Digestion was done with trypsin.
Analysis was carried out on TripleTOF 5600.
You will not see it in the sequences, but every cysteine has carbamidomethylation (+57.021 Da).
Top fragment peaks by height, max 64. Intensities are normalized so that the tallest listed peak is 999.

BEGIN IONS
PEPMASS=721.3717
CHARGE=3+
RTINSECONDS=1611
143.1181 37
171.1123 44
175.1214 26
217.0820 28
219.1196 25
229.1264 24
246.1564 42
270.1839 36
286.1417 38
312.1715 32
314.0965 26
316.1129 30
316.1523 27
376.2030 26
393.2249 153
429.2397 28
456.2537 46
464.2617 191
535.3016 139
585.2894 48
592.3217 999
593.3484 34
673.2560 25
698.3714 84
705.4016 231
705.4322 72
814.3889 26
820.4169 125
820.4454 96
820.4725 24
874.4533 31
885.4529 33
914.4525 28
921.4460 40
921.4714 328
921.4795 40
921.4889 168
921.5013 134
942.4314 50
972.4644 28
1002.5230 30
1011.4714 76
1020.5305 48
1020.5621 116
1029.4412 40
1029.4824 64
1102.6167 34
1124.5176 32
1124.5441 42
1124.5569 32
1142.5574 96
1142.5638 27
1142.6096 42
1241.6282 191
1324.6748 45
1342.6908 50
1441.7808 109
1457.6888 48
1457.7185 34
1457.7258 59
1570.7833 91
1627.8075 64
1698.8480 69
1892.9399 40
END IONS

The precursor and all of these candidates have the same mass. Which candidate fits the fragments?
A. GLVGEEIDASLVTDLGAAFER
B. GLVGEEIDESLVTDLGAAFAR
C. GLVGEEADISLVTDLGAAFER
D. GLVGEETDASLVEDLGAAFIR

B

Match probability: 0.99
Matched peaks: 592.3217: y6, 705.4016: y7, 1241.6282: b12, 464.2617: y4, 393.2249: y3, 535.3016: y5, 1020.5621: y10, 1142.5574: b11, 820.4454: y8, 1570.7833: b15, 698.3714: b7, 1011.4714: b10-H2O, 1698.8480: b17, 1029.4824: b10, 1627.8075: b16, 942.4314: b9, 1342.6908: b13, 585.2894: b6, 1457.6888: b14, 456.2537: b5, 1324.6748: b13-H2O, 171.1123: b2, 1124.5441: b11-H2O, 246.1564: y2, 1892.9399: y18, 921.4795: y9, 286.1417: internal VGE, 143.1181: a2, 270.1839: b3, 316.1129: internal GEE, 1002.5230: y10-H2O, 217.0820: internal ES, 914.4525: a9, 429.2397: internal ESLV, 316.1523: internal VTD, 175.1214: y1, 376.2030: y3-NH3, 229.1264: y2-NH3